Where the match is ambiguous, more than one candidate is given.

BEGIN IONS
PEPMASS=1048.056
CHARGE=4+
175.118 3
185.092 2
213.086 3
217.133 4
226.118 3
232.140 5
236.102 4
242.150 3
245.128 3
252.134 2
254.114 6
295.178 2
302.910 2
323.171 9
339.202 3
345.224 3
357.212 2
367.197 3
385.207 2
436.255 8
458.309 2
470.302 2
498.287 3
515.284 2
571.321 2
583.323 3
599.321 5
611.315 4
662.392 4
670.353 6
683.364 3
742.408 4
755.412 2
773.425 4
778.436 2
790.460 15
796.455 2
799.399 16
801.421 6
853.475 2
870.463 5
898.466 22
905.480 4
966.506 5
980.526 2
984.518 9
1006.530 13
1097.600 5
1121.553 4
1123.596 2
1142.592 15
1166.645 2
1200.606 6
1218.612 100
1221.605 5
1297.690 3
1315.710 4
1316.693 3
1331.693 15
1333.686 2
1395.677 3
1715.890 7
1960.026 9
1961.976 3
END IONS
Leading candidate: TALQTPALGMLFAPP[+15.9949]GALYAEVPFPSSLLPDTDQGFLLGR at M+1
Probability correct: 90%
Runners-up: TALQTPALGMLFAP[+15.9949]PGALYAEVPFPSSLLPDTDQGFLLGR at M+1 (confidence 5%)
The peaks do not settle the modification site.
Chemical formula: C194H299N45O56S
Theoretical neutral mass: 4187.1653 Da
Bonds covered: 20 of 39
Ions assigned under the best match: y1 +R 175.118 | y2 +G 232.140 | y3 +L 345.224 | y4 +L 458.309 | y6 +GF 662.392 | y7 +Q 790.460 | y8 +D 905.480 | y9 +T 1006.530 | y10 +D 1121.553 | y11 +P 1218.612 | y12 +L 1331.693 | y16 1715.890 | y18 +PF 1960.026 | y18++ 980.526 | b5 515.284 | b7 +PA 683.364 | b8 +L 796.455 | b9 +G 853.475 | b10 +M 984.518 | b11 +L 1097.600 | b13 +FA 1315.710 | y7-NH3 773.425 | y11-H2O 1200.606 | y15-NH3++ 801.421 | b8-H2O 778.436 | b10-H2O 966.506 | b13-H2O 1297.690 | int. PS 185.092 | int. PD 213.086 | int. ML-CO 217.133 | int. LQ 242.150 | int. ML 245.128 | int. PALG 339.202 | int. PSSL 385.207 | int. PSSLL 498.287 | int. PALGML 583.323 | b13 13C 1316.693

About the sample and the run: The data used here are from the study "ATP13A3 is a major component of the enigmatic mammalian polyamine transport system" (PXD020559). Sample origin: Cricetulus griseus. The study asks why mutant Chinese hamster ovary cells (CHO-MG) take up less polyamine and resist the polyamine synthesis inhibitor MGBG. Label-free membrane proteomics compared four biological replicates each of wild-type CHO and CHO-MG cells, alongside genome sequencing and knockdown or complementation of ATP13A3. Sample conditions: strain: CHO cells; material: cells; extract: membrane fraction. Enzymatic digestion was performed using trypsin. Acquisition was done on Q Exactive HF. Note that fragments of known charge are reported as if singly charged.